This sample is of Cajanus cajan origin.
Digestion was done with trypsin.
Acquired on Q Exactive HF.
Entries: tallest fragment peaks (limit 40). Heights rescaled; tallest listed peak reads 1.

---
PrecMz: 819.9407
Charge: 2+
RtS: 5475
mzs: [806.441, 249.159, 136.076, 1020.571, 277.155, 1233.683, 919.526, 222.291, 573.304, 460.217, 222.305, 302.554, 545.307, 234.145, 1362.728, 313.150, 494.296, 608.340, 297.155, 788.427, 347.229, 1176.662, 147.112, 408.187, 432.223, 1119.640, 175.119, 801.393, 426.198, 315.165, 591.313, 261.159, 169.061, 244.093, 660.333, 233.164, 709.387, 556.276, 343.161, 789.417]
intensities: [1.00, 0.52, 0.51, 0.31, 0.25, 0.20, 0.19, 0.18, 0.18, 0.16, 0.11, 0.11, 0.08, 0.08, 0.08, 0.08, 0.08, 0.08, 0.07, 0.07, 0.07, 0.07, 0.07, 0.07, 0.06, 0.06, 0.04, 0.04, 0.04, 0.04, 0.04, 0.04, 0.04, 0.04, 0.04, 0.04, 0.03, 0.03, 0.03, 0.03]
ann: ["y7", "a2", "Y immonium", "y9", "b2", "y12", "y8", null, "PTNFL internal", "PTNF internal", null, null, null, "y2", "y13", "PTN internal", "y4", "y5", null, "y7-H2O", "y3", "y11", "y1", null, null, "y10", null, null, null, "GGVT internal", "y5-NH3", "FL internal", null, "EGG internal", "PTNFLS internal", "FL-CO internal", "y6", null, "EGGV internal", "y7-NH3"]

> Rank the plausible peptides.
LYEGGVTLPTNFLSK
Conf.: 99%

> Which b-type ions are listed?
b2.

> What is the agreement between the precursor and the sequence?
The m/z should be 819.9405 in theory, so the error is +0.2 ppm.

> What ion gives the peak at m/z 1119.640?
That peak, m/z 1119.640, is y10: the last 10 residues (VTLPTNFLSK), charge 1+.

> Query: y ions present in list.
y1, y2, y3, y4, y5, y6, y7, y8, y9, y10, y11, y12 and y13.